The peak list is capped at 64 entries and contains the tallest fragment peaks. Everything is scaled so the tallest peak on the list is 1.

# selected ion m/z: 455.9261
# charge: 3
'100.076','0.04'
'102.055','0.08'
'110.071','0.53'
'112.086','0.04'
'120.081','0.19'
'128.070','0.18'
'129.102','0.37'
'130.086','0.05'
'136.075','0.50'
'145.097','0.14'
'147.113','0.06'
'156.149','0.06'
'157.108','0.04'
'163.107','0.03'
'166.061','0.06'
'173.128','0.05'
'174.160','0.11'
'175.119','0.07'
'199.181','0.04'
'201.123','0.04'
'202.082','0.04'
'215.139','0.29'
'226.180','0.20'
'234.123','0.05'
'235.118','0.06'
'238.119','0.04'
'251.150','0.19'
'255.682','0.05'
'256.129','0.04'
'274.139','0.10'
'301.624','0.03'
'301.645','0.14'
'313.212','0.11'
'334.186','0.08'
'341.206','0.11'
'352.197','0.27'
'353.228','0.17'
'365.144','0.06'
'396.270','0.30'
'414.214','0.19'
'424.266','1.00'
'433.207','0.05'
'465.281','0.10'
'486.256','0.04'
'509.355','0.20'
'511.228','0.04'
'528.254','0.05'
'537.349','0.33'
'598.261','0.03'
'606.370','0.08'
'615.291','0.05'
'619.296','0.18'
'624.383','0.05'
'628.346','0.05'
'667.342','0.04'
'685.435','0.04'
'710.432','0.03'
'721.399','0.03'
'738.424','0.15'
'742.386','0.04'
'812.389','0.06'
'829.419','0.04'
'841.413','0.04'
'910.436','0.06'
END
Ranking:
* RPVALSNYIHPV, 0.99
Chemical formula: C63H100N18O16 | Calculated mass: 1364.7565 Da | Precursor error: +0.0 ppm | Matched intensity: 63% | Bond coverage: 8 of 11 | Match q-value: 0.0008 | Observed mass: 1364.756 Da | Peptide ends: one end was not made by the enzyme | Residues whose order the peaks leave open: R1-V3, P11-V12
Peak labels: {"100.076": "y1-H2O", "110.071": "imm H", "112.086": "imm R-NH3", "136.075": "imm Y", "173.128": "int(LS-CO)", "201.123": "int(LS)", "202.082": "int(SN)", "215.139": "y2", "235.118": "int(HP)", "251.150": "int(IH)", "334.186": "y3-H2O", "352.197": "y3", "353.228": "b3", "365.144": "int(SNY)", "396.270": "a4", "414.214": "int(YIH)", "424.266": "b4", "465.281": "y4", "509.355": "a5", "528.254": "int(NYIH)", "537.349": "b5", "606.370": "b6-H2O", "624.383": "b6", "628.346": "y5", "710.432": "a7", "721.399": "b7-NH3", "738.424": "b7", "742.386": "y6", "812.389": "y7-NH3", "829.419": "y7"}

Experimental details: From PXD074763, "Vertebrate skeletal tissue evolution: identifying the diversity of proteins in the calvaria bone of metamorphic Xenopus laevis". The sample was taken from Xenopus laevis. Protease for the digest: trypsin. The data come from Q Exactive HF-X. Fragment peaks have been charge-reduced to 1+ wherever their charge could be determined.